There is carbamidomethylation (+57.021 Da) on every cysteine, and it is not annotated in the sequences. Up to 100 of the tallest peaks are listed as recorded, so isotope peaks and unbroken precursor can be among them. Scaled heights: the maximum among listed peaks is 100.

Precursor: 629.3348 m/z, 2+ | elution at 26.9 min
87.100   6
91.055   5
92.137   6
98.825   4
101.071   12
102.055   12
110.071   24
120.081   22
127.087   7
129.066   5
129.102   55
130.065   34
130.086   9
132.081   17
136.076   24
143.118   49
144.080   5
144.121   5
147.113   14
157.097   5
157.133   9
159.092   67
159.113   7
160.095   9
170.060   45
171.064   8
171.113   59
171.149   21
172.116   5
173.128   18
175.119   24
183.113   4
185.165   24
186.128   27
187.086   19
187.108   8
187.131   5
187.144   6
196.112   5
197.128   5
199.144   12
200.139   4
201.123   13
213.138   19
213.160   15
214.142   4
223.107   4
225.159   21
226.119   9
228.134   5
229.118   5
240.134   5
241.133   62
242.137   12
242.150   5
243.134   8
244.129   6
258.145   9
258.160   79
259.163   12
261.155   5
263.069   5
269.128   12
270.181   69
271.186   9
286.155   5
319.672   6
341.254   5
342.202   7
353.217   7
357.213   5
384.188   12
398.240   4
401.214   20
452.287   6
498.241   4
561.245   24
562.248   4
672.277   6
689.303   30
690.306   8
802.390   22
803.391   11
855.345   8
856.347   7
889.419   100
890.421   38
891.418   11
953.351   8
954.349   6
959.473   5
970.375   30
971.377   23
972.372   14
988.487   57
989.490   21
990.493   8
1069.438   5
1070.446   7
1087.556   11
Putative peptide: GLVVSIQCPER
Probability: 99%
Runners-up: none found
Protein match: Beta-lactamase (RIL182_02965, C7GA96); Protein positions: 277-287; Organism: Roseburia intestinalis; Neutral mass: 1256.655 Da; Residues the ladder does not order: G1-L2, P9-E10
Marked peaks: 175.119 y1; 401.214 y3; 561.245 y4; 689.303 y5; 802.390 y6; 889.419 y7; 988.487 y8; 1087.556 y9; 171.113 b2; 270.181 b3; 286.155 y2-H2O; 384.188 y3-NH3; 672.277 y5-NH3; 143.118 a2; 101.071 imm Q; 102.055 imm E; 144.121 a2 iso1; 172.116 b2 iso1; 271.186 b3 iso1; 562.248 y4 iso1; 690.306 y5 iso1; 803.391 y6 iso1; 890.421 y7 iso1; 891.418 y7 iso2; 989.490 y8 iso1; 990.493 y8 iso2

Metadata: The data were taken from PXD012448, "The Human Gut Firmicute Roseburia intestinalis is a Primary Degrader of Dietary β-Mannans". The specimen is from Roseburia intestinalis L1-82. Conditions of this sample: strain: L1-82; genome: PRJNA30005; medium: YCFA with 0.5% acetylated galactoglucomannan; time: mid-exponential phase. Proteolysis: trypsin. Instrument and fragmentation method: Q Exactive, HCD.